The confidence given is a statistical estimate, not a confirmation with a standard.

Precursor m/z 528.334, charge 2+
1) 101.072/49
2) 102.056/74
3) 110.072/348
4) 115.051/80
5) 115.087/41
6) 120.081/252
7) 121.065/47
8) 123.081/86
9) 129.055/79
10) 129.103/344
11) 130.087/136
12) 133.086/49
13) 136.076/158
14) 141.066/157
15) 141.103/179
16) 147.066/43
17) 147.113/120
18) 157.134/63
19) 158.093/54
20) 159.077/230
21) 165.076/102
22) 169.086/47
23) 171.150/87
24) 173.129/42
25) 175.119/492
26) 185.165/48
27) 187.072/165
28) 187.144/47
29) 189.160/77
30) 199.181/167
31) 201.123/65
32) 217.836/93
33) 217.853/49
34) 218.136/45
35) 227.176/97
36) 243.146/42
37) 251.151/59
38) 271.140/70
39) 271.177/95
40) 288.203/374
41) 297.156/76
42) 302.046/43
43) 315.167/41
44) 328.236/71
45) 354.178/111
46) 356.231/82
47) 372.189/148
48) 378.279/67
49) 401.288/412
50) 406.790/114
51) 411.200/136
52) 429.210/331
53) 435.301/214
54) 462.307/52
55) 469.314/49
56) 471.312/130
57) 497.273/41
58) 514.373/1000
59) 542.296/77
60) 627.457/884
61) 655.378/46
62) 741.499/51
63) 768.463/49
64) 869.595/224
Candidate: GEK[GG]ILILR
Probability correct: 99%
Formula: C47H86N14O13 | Share of listed intensity explained: 60% | Bonds covered: 6 of 7 | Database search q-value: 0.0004 | Observed mass: 1054.653 Da
Fragment assignments:
  102.056 imm. E
  158.093 y1-NH3
  159.077 a2
  175.119 y1
  187.072 b2
  199.181 internal-IL-CO
  227.176 internal-IL
  271.177 y2-NH3
  288.203 y2
  328.236 internal-K[GG]I-CO
  354.178 internal-EK[GG]-H2O
  356.231 internal-K[GG]I
  372.189 internal-EK[GG]
  401.288 y3
  411.200 b3-H2O
  429.210 b3
  435.301 y6++
  469.314 internal-K[GG]IL
  514.373 y4
  542.296 b4
  627.457 y5
  655.378 b5
  768.463 b6
  869.595 y6

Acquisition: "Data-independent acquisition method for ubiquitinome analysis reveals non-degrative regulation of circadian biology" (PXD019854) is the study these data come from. This one is from Homo sapiens. Conditions of this sample: strain: U2OS; material: cells; treatment: MG132 (proteasome inhibitor); dose: 10 µM; time: 4 h; medium: DMEM with 10% fetal bovine serum; extract: diGly (K-ε-GG) antibody enrichment; fraction: pool P1. The digest was prepared with trypsin. Instrument: Q Exactive (fragmentation by HCD).